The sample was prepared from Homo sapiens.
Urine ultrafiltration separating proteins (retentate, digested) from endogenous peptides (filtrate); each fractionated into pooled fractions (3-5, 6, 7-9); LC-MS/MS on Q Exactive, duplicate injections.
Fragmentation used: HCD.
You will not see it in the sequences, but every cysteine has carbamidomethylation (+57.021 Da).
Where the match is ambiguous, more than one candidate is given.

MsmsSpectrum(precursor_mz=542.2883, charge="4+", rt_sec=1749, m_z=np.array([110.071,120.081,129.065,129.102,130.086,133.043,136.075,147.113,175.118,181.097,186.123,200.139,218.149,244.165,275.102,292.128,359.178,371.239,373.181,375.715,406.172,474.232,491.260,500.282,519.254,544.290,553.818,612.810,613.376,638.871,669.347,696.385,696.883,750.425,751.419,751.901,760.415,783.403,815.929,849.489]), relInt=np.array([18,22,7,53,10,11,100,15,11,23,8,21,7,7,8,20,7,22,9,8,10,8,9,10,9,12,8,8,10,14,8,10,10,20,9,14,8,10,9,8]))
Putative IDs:
1. YQNLQQDGLEKVHLEPVR (confidence 0.99)
Formula: C95H152N28O30
Calculated monoisotopic mass: 2165.1229 Da
Mass error: +0.5 ppm
Matched intensity: 56%
Backbone bonds with an ion: 12 of 17
From protein: Carboxypeptidase Q (CPQ, Q9Y646)
Organism: Homo sapiens
Ions assigned: immonium H (110.071); immonium Y (136.075); y1 (175.118); y3 2+ (186.123); b2-NH3 (275.102); b2 (292.128); y3 (371.239); y6 2+ (375.715); b3 (406.172); a4 (491.260); y4 (500.282); b4 (519.254); y9 2+ (553.818); y11 2+ (638.871); y12 2+ (696.385); y12 2+ isotope (696.883); y6 (750.425); y13-NH3 2+ (751.901); y13 2+ (760.415); y14-NH3 2+ (815.929); y7 (849.489)